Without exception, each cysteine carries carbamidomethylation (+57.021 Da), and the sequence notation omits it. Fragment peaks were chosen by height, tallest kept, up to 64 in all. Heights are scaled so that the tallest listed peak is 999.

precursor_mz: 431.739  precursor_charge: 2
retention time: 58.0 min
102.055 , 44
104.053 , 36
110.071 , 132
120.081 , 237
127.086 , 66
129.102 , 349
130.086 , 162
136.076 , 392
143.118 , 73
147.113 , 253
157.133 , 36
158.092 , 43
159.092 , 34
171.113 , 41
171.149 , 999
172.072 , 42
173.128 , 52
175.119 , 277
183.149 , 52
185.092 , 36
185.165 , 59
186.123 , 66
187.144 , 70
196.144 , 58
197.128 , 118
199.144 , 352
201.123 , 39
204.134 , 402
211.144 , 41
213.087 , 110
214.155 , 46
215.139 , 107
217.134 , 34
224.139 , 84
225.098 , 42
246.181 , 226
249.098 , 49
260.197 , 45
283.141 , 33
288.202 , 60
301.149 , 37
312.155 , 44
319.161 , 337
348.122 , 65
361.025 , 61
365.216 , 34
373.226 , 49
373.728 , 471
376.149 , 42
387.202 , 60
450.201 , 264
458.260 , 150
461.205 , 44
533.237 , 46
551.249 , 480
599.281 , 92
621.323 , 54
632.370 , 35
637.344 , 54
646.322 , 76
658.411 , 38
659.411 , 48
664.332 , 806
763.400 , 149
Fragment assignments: 171.149 a2, 664.332 y6, 551.249 y5, 204.134 y2, 199.144 b2, 129.102 y1-H2O, 319.161 y3, 450.201 y4, 147.113 y1, 130.086 y1-NH3, 763.400 y7, 197.128 int IT-H2O, 215.139 int IT, 646.322 y6-H2O, 187.144 int IT-CO, 186.123 y2-H2O, 348.122 int TMN[Deamidated], 533.237 y5-H2O, 461.205 int ITMN[Deamidated], 301.149 y3-H2O, 104.053 imm. M
Leading candidate: VVITMN[Deamidated]GK
P(correct): 0.99
Could also be: n/a
Chemical formula: C37H67N9O12S
Backbone bonds with an ion: 7 of 7
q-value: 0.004
Neutral mass: 861.463 Da

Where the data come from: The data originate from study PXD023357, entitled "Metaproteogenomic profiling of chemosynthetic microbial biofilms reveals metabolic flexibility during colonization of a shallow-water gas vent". Experimental condition: organism: microbial mat metagenome (Epsilon- and Gammaproteobacteria); material: filamentous microbial biofilm; setting: shallow-water marine gas vent, about 3 m depth; extract: total protein, Laemmli buffer and urea, in-gel trypsin digest; method: label-free nanoLC-MS/MS, C18, Q Exactive HF, data-dependent acquisition. Proteins were digested with trypsin.